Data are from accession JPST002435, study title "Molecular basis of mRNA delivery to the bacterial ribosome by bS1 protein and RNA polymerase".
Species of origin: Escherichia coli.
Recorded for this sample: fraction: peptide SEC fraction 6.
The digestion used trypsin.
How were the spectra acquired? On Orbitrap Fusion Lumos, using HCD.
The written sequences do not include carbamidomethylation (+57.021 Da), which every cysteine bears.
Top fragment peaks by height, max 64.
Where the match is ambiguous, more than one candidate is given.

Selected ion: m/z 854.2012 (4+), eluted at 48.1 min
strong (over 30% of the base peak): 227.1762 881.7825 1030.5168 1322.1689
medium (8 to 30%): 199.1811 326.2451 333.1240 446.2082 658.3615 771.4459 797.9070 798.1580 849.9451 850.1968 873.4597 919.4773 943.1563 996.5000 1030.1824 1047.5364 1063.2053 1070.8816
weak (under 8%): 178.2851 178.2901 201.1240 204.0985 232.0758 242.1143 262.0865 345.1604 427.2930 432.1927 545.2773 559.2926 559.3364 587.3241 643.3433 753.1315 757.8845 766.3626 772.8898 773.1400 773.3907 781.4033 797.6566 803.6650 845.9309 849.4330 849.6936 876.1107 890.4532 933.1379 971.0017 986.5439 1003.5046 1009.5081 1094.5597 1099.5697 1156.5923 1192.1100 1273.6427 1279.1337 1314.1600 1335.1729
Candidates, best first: {"ILVTCALPYANGSIHLGHMLEHIQADVWVR": "secure"}
Calculated mass: 3412.7537 Da | Error: +6.4 ppm | Intensity explained: 84% | Protein: Methionine--tRNA ligase (metG, Q8X7E7) | Location: 8-37 | Neutral mass: 3412.776 Da
Interpreted peaks: y23^3 (881.7825); y27^3+i (1030.5168); y23^2 (1322.1689); b2 (227.1762); y24^3 (919.4773); y27^3 (1030.1824); a2 (199.1811); y25^3 (943.1563); y26^3 (996.5000); y28^3 (1063.2053); internal TCA (333.1240); y28^4+2i (798.1580); b3 (326.2451); b7 (771.4459); y28^4+i (797.9070); b6 (658.3615); y7 (873.4597); internal TCAL (446.2082); p-NH3^4+i (850.1968); b28^3 (1047.5364); p-NH3^4 (849.9451); y21^2 (1192.1100); y27^4+i (773.1400); y20^2 (1156.5923); y13^3 (545.2773); y14^2 (845.9309); y28^4 (797.6566); internal CAL (345.1604); y16^2 (971.0017); y22^3 (849.4330); b4 (427.2930); y27^4+2i (773.3907); y4 (559.3364); y19^2 (1099.5697); y8 (986.5439); p-H2O^4 (849.6936); internal VTCA (432.1927); internal CA (232.0758); internal TC (262.0865); y27^4 (772.8898); b5 (587.3241); internal VT (201.1240)